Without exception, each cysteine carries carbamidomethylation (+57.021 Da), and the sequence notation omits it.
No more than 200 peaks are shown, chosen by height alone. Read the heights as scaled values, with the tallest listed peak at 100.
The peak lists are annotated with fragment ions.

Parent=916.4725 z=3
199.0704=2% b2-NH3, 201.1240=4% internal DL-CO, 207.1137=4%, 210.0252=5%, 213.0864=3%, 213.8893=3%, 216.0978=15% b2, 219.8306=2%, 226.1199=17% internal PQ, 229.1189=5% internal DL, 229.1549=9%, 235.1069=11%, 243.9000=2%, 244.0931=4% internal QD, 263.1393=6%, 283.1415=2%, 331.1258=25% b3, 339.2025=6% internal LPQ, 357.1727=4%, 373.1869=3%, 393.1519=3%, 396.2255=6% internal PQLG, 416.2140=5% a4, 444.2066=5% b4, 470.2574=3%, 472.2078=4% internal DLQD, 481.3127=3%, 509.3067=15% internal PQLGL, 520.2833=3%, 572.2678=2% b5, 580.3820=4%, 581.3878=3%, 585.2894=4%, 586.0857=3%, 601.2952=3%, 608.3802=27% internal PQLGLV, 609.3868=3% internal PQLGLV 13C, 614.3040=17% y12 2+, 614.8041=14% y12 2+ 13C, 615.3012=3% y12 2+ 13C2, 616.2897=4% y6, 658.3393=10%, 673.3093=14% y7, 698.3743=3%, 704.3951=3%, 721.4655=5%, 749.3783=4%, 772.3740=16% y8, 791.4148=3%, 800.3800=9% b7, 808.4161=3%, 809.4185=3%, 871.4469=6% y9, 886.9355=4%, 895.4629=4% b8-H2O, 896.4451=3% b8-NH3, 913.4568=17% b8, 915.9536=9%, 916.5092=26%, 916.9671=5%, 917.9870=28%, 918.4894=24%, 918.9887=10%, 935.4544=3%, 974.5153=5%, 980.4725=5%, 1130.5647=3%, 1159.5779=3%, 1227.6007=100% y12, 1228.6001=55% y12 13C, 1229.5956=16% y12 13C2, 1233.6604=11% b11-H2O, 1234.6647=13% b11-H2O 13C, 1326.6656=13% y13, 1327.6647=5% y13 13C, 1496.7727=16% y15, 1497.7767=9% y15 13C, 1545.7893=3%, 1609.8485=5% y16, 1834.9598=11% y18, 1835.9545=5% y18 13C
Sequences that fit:
#1 SQDLQDLLPQLGLVPCVVVGHSMGGK 0.90
Calculated monoisotopic mass: 2746.4146 Da | Error: -6.9 ppm | Share of listed intensity explained: 68% | Protein match: sn-1-specific diacylglycerol lipase ABHD11 (ABHD11, Q8NFV4) | Protein's organism: Homo sapiens | Order not shown by the fragments: S1-Q2, D6-L7, P9-Q10, G12-L13, P15-V17, H21-K26

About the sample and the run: Origin (species): Homo sapiens. Experimental condition: material: lung tissue; clinical group: lung adenocarcinoma tumor; method: nanoLC-MS/MS, Q Exactive Plus, data-dependent, label-free. Peptides were fragmented with HCD.